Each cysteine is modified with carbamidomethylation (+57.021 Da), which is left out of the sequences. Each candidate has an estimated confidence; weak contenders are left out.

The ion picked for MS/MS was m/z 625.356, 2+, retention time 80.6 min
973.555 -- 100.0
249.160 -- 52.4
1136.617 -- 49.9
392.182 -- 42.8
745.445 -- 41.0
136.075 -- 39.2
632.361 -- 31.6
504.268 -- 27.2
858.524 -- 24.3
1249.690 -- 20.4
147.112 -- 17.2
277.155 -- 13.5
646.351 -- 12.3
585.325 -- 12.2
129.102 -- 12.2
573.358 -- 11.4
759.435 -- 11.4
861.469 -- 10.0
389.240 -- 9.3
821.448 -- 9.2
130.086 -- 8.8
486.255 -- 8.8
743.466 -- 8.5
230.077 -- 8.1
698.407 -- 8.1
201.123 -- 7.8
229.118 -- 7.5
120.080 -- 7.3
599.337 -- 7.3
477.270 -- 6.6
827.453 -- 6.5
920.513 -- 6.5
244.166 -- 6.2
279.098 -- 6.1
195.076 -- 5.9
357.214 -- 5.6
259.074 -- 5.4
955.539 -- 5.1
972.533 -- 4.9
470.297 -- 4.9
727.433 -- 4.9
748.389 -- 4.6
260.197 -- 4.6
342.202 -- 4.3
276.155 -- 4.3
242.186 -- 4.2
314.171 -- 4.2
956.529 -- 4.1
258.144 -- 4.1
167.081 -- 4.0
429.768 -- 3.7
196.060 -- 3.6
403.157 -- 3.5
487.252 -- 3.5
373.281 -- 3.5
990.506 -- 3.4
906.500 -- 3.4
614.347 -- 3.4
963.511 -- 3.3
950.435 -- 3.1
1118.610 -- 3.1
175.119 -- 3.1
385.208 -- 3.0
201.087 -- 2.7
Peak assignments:
- 147.112: y1
- 276.155: y2
- 389.240: y3
- 504.268: y4
- 632.361: y5
- 745.445: y6
- 858.524: y7
- 429.768: y7^2
- 973.555: y8
- 1136.617: y9
- 277.155: b2
- 392.182: b3
- 861.469: b7
- 129.102: y1-H2O
- 130.086: y1-NH3
- 258.144: y2-H2O
- 486.255: y4-H2O
- 614.347: y5-H2O
- 727.433: y6-H2O
- 955.539: y8-H2O
- 1118.610: y9-H2O
- 487.252: b4-H2O
- 249.160: a2
- 201.123: int(DI-CO)
- 229.118: int(DI)
- 242.186: int(IK)
- 279.098: int(YD)
- 342.202: int(DII)
- 357.214: int(IKD)
- 470.297: int(DIIK)
- 136.075: imm(Y)
Peptide: LYDIIKDLEK [high, 99%]
Modified residues: none | Elemental formula: C58H96N12O18 | Monoisotopic mass: 1248.6966 Da | Matched intensity: 73% | Bonds covered: 9 of 9 | Source protein: Uncharacterized protein (g.19935, A0A1B6EQ90) | Residues: 20-29 | Observed mass: 1248.697 Da

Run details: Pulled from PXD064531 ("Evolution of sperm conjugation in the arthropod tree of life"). Experimental condition: organism: Cuerna striata; material: spermatostyles (pooled from several males); extract: SDS-PAGE gel slice, in-gel tryptic digest; fraction: gel slice 4. Enzymatic digestion was performed using trypsin. Note that the instrument was Orbitrap Fusion Lumos.